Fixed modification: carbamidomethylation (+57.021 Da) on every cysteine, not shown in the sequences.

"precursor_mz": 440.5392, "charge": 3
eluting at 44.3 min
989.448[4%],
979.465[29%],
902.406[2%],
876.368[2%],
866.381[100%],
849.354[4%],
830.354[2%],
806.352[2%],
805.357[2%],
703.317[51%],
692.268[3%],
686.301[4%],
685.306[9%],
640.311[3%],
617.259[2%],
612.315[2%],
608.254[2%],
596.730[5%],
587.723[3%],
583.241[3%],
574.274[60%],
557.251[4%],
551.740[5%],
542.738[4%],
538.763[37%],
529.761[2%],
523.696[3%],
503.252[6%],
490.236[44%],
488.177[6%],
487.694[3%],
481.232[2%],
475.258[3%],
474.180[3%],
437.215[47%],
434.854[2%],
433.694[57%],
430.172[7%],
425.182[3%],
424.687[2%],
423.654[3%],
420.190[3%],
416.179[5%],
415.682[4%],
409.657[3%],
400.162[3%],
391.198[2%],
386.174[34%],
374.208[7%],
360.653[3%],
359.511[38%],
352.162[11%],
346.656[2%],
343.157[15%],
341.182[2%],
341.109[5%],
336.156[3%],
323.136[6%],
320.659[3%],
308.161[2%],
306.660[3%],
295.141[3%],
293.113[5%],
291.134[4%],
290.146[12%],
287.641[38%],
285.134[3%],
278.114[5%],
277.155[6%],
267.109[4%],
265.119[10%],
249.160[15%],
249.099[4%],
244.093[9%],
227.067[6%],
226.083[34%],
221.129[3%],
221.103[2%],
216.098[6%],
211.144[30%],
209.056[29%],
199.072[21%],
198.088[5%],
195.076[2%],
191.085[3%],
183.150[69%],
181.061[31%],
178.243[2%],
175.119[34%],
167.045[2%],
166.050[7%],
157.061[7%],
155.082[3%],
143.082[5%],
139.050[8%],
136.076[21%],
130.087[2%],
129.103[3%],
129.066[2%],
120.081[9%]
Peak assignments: y6 = 866.381; int PL-CO = 183.150; y4 = 574.274; y6^2+ = 433.694; y5 = 703.317; y3 = 437.215; y7^2+ = 490.236; y8^3+ = 359.511; y4^2+ = 287.641; y8^2+ = 538.763; b2-H2O = 226.083; y1 = 175.119; int PL = 211.144; y7 = 979.465; immonium Y = 136.076; int LY-CO = 249.160; y5-H2O^2+ = 343.157; y2 = 290.146; y5^2+ = 352.162; int YE-CO = 265.119; y5-H2O = 685.306; immonium F = 120.081; b2 = 244.093; int YEH = 430.172; int PLY = 374.208; int PLYE = 503.252; a2 = 216.098; int LY = 277.155; b3-H2O = 323.136; b2-NH3 = 227.067; int YE = 293.113; int EH-H2O = 249.099; y6-NH3 = 849.354; y4-NH3 = 557.251; int EH = 267.109; y6-NH3^2+ = 425.182; int PLYEH = 640.311; int HF = 285.134; y3-NH3 = 420.190; int HFD = 400.162; y6-H2O^2+ = 424.687; y8-H2O^2+ = 529.761; y7-H2O^2+ = 481.232
What it could be:
- ENPLYEHFDR (0.99)
Monoisotopic mass: 1318.5942 Da; Precursor error: +1.2 ppm; Explained intensity: 75%; Backbone bonds with an ion: 8 of 9; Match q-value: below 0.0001; Measured neutral mass: 1318.596 Da

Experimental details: Origin (species): Moorella thermoacetica ATCC 39073. Sample conditions: strain: ATCC 39073. The protease used was trypsin. Instrument: Orbitrap Fusion Lumos (fragmentation by HCD).